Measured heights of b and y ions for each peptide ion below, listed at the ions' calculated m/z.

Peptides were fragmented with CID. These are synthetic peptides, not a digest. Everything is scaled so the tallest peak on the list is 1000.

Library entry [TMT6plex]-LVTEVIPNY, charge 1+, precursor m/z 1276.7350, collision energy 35
393.177[10] "y3"
442.323[120] "b2"
543.370[120] "b3"
672.413[1000] "b4"
771.481[600] "b5"
884.565[580] "b6"
981.618[50] "b7"
1095.661[150] "b8"

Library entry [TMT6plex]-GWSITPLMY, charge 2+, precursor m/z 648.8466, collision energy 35
313.122[116] "y2"
473.271[23] "b2"
523.258[838] "y4"
560.303[23] "b3"
624.306[209] "y5"
673.387[279] "b4"
774.435[1000] "b5"
984.572[488] "b7"
1115.612[116] "b8"

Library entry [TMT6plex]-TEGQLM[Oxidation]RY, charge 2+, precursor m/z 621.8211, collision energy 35
331.218[200] "b1"
338.182[120] "y2"
460.260[880] "b2"
485.218[200] "y3"
517.282[240] "b3"
531.284[1000] "b7(2+)"
598.302[80] "y4"
645.341[640] "b4"
758.425[800] "b5"
783.382[600] "y6"
905.460[280] "b6"
912.424[160] "y7"

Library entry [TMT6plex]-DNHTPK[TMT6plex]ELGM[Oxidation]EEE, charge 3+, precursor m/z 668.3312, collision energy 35
277.103[15] "y2"
298.653[46] "b3(2+)"
345.197[123] "b1"
349.177[138] "b4(2+)"
406.146[31] "y3"
459.240[62] "b2"
553.181[15] "y4"
576.332[400] "b6(2+)"
596.299[123] "b3"
605.297[15] "y8(2+)"
610.202[108] "y5"
640.854[1000] "b7(2+)"
653.824[169] "y9(2+)"
697.347[461] "b4"
704.347[77] "y10(2+)"
723.287[31] "y6"
725.906[138] "b9(2+)"
772.877[15] "y11(2+)"
799.424[92] "b10(2+)"
829.898[154] "y12(2+)"
852.329[15] "y7"
863.945[62] "b11(2+)"
928.467[31] "b12(2+)"
1306.640[77] "y9"

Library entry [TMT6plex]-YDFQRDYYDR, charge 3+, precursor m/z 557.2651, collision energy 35
175.119[90] "y1"
290.146[10] "y2"
393.234[20] "b1"
444.204[20] "y6(2+)"
453.209[40] "y3"
470.248[40] "b5(2+)"
508.260[580] "b2"
527.761[140] "b6(2+)"
581.767[1000] "y8(2+)"
609.293[50] "b7(2+)"
616.273[120] "y4"
639.281[10] "y9(2+)"
655.329[50] "b3"
690.825[80] "b8(2+)"
731.299[70] "y5"
748.338[990] "b9(2+)"
783.387[30] "b4"

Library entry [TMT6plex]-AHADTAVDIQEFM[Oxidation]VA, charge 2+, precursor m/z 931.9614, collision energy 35
483.227[20] "y4"
505.759[40] "b8(2+)"
509.303[10] "b3"
562.301[20] "b9(2+)"
612.270[10] "y5"
624.330[40] "b4"
626.330[60] "b10(2+)"
690.852[190] "b11(2+)"
725.378[20] "b5"
740.328[30] "y6"
764.386[250] "b12(2+)"
781.861[10] "y14(2+)"
796.415[50] "b6"
837.903[1000] "b13(2+)"
853.412[30] "y7"
887.438[560] "b14(2+)"
895.484[160] "b7"
1010.510[120] "b8"
1123.594[180] "b9"
1251.653[120] "b10"
1380.696[90] "b11"
1527.764[50] "b12"

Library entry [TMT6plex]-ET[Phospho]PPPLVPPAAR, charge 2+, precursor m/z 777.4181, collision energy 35
359.213[20] "b1"
511.299[60] "y5"
540.227[160] "b2"
734.332[20] "b4"
917.557[10] "y9"
1014.609[1000] "y10"
1043.538[40] "b7"

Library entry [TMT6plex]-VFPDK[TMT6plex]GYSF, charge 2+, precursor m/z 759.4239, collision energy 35
329.239[390] "b1"
476.307[390] "b2"
521.774[30] "y7(2+)"
523.326[110] "b5(2+)"
551.837[130] "b6(2+)"
573.360[10] "b3"
595.308[80] "y8(2+)"
633.368[430] "b7(2+)"
676.884[350] "b8(2+)"
688.387[870] "b4"
830.461[1000] "y5"
945.488[70] "y6"
1042.541[760] "y7"
1189.609[600] "y8"